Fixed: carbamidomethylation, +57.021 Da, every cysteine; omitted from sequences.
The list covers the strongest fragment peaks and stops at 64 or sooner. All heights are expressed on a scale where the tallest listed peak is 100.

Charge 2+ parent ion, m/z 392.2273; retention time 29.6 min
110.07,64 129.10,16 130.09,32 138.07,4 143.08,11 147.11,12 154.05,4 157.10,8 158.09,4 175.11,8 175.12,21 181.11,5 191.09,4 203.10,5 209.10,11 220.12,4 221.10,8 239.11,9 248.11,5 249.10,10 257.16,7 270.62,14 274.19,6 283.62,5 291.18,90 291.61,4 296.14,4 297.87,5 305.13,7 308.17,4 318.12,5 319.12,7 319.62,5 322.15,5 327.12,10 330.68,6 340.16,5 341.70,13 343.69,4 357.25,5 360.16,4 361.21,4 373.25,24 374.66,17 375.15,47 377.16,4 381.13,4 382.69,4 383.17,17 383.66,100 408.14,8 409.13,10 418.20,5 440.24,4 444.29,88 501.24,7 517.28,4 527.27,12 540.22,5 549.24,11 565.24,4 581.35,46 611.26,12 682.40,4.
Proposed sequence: TTHAVVR
Chance of being right: 99%
Modifications: none; Molecular formula: C33H58N12O10; Mass error: +0.2 ppm; Intensity explained: 47%; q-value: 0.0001; Source protein: Adenosine deaminase (Ada, P03958); Location: 276-282; Taxon: Mus musculus; Measured neutral mass: 782.440 Da
Peak identities: y5(2+) = 291.18 | y4 = 444.29 | immonium H = 110.07 | y5 = 581.35 | y3 = 373.25 | y1 = 175.12 | y6(2+) = 341.70 | internal HA = 209.10 | internal TH = 239.11 | internal TH-H2O = 221.10 | a2 = 175.11 | y2-NH3 = 257.16 | y2 = 274.19 | b2 = 203.10 | b3 = 340.16 | internal HA-CO = 181.11 | b3-H2O = 322.15 | internal HAV = 308.17 | y6 = 682.40 | y1-NH3 = 158.09

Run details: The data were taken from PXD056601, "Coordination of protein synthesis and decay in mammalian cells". The origin of the sample is Mus musculus. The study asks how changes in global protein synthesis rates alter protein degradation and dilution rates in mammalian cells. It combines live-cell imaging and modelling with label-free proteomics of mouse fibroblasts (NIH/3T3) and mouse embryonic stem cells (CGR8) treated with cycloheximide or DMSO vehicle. Digested with trypsin. Recorded with HCD fragmentation (instrument: Orbitrap Exploris 480).